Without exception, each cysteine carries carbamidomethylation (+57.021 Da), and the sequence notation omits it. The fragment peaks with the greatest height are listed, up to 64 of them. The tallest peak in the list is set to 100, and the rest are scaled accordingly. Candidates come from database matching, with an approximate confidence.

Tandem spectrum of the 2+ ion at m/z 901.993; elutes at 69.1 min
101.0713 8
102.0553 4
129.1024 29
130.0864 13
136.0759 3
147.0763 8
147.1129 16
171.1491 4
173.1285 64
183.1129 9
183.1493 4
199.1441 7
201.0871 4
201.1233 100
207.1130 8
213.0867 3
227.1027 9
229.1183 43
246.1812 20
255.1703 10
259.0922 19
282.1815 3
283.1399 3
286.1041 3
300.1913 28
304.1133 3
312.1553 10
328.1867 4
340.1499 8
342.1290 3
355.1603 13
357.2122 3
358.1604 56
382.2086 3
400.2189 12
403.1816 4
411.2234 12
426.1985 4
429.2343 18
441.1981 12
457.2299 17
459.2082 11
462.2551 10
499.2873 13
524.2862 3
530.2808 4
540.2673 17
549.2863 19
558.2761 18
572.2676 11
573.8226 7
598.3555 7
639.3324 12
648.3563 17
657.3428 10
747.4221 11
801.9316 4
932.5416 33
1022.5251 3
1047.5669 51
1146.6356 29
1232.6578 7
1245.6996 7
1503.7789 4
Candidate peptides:
* TVVEEVVDGKVVSSEVK - confident, 99%
Modifications: none | Calculated mass: 1801.9673 Da | Explained intensity: 83% | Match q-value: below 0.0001 | Source protein: Keratin, type I cytoskeletal 20 (Krt20, Q9D312) | Protein positions: 409-425
What each peak is:
* 147.1129 = y1
* 246.1812 = y2
* 462.2551 = y4
* 549.2863 = y5
* 648.3563 = y6
* 747.4221 = y7
* 932.5416 = y9
* 1047.5669 = y10
* 524.2862 = y10^2+
* 1146.6356 = y11
* 573.8226 = y11^2+
* 1245.6996 = y12
* 1503.7789 = y14
* 801.9316 = y15^2+
* 201.1233 = b2
* 300.1913 = b3
* 429.2343 = b4
* 558.2761 = b5
* 657.3428 = b6
* 129.1024 = y1-18
* 130.0864 = y1-17
* 357.2122 = y3-18
* 183.1129 = b2-18
* 282.1815 = b3-18
* 411.2234 = b4-18
* 540.2673 = b5-18
* 639.3324 = b6-18
* 173.1285 = a2
* 530.2808 = a5
* 171.1491 = int VV-28
* 199.1441 = int VV
* 229.1183 = int VE
* 259.0922 = int EE
* 286.1041 = int SSE-18
* 304.1133 = int SSE
* 328.1867 = int VVE
* 340.1499 = int VEE-18
* 358.1604 = int VEE
* 400.2189 = int VDGK
* 403.1816 = int VSSE
* 457.2299 = int VVEE
* 102.0553 = immonium E

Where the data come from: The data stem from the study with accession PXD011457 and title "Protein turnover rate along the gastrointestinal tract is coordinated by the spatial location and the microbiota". Source organism: Mus musculus. Epithelial cells were lysed in boiling SDS buffer, digested with LysC by FASP and fractionated by SAX into pH fractions. Mucus samples were prepared by FASP with guanidinium chloride. Analysis was by nanoLC-MS/MS on a Q Exactive. Recorded for this sample: fraction: SAX fraction pH 11. Fragmentation by HCD.